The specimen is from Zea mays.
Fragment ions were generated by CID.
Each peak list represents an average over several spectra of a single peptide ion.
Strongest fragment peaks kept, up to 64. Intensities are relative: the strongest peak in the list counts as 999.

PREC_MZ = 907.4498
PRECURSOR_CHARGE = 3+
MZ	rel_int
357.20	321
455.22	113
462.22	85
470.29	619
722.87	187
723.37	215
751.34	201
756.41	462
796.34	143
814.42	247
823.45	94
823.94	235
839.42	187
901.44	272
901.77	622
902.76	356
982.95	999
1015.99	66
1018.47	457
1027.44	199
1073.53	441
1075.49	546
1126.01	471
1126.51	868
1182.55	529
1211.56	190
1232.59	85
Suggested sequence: VSAVLTNAPYILNLDC(+57.02)DHYVNNSK, strong
Mods: carbamidomethylation on C16; Chemical formula: C119H186N32O39S; Bonds covered: 7 of 23; Residues whose order the peaks leave open: V1-V4, P9-I11, L12-V20, N21-K24
Fragment assignments: 462.22 y4, 796.34 y13++, 982.95 y16++ +PYI, 1018.47 y17++ +A, 1075.49 y18++ +N, 1126.01 y19++ +T, 1182.55 y20++ +L, 357.20 b4, 470.29 b5 +L, 756.41 b8 +TNA, 901.44 prec-H2O+++, 901.77 prec-NH3+++, 1126.51 y19++ 13C